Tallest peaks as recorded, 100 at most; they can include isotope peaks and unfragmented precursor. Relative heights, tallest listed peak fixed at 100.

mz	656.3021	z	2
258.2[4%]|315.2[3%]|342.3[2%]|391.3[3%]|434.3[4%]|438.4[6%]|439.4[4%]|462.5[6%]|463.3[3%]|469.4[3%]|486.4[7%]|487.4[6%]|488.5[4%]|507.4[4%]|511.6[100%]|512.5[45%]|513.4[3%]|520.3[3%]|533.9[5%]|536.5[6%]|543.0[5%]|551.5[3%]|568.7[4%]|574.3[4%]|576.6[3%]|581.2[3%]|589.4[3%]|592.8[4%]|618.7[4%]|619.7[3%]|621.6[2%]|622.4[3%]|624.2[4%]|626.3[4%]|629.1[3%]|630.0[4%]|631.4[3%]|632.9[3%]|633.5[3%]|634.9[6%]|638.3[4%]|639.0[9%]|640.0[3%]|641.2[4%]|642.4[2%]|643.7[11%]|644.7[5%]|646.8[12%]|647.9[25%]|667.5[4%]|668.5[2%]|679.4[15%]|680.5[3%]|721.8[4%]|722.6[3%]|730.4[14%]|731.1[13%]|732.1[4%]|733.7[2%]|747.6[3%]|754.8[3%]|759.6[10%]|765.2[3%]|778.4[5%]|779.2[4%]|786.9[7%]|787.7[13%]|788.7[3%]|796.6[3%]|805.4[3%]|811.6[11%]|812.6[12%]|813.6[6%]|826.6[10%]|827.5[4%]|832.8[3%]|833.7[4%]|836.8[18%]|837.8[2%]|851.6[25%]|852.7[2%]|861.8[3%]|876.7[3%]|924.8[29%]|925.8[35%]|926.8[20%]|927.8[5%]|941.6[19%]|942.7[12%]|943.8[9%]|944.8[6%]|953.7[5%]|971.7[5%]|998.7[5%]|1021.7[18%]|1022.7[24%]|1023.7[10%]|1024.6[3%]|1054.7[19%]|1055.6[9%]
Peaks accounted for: y5+ = 507.4 | y6+ +D = 622.4 | y7+ +G = 679.4 | y8+ +F = 826.6 | y9+ +D = 941.6 | y10+ +I = 1054.7 | b2+ +WA = 258.2 | b4+ +ID = 486.4 | b5+ +F = 633.5 | b7+ +GD = 805.4 | y7+ isotope = 680.5 | y8+ isotope = 827.5 | y9+ isotope = 942.7 | y10+ isotope = 1055.6
Putative peptide: WAIDFGDGTSSR (90%)
Modifications: none | Monoisotopic mass: 1310.5891 Da | Matched intensity: 14% | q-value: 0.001 | Source protein: ER membrane protein complex subunit 4 (SELMODRAFT_402529, D8QQY7) | Species: Selaginella moellendorffii | Stretches of unproven order: W1-A2, G8-R12

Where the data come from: The sample was prepared from Selaginella moellendorffii. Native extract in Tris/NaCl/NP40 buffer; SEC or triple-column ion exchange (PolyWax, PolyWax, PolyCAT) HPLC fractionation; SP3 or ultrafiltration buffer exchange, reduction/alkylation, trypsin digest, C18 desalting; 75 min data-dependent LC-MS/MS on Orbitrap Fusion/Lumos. Recorded for this sample: run type: fraction series; material: green tissue; extract: native protein extract, size exclusion chromatography; fraction: SEC fraction 04. For digestion, trypsin was used. These spectra were measured on Orbitrap Fusion Lumos. Fragments were measured at unit resolution, so match them within 0.5 m/z.